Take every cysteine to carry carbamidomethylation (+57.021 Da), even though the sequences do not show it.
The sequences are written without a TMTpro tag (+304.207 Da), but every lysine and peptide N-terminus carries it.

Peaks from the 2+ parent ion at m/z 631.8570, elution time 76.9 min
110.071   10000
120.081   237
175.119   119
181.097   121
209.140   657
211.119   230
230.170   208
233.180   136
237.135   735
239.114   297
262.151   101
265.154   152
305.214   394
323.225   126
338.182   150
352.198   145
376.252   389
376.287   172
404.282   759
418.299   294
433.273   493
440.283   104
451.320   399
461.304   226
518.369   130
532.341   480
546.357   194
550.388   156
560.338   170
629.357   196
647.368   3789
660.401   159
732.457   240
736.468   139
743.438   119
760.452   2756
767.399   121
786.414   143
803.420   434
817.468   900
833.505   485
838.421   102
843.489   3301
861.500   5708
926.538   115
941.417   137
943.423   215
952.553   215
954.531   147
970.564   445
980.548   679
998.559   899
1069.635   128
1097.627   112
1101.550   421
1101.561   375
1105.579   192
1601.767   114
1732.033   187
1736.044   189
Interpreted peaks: 265.154: y2 +VF | 404.282: b1 +V | 461.304: b2 +G | 532.341: b3 +A | 647.368: b4 +D | 760.452: b5 +L | 861.500: b6 +T | 998.559: b7 +H | 1097.627: b8 +V | 629.357: b4-H2O | 843.489: b6-H2O | 980.548: b7-H2O | 376.287: a1 | 732.457: a5 | 833.505: a6 | 970.564: a7 | 1069.635: a8 | 209.140: HV-CO internal | 211.119: TH-CO internal | 237.135: HV internal | 239.114: TH internal | 338.182: THV internal | 352.198: LTH internal | 110.071: H immonium | 120.081: F immonium | 305.214: tag ion
Proposed peptides:
  VGADLTHVF, 99%
Error: +0.3 ppm
Share of listed intensity explained: 82%
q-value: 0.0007
Measured neutral mass: 1261.699 Da
Termini: one end was not made by the enzyme
Stretches of unproven order: none

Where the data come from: Sample species: Rattus norvegicus. The sample was digested using trypsin. Measurements were performed with Q Exactive HF as the instrument.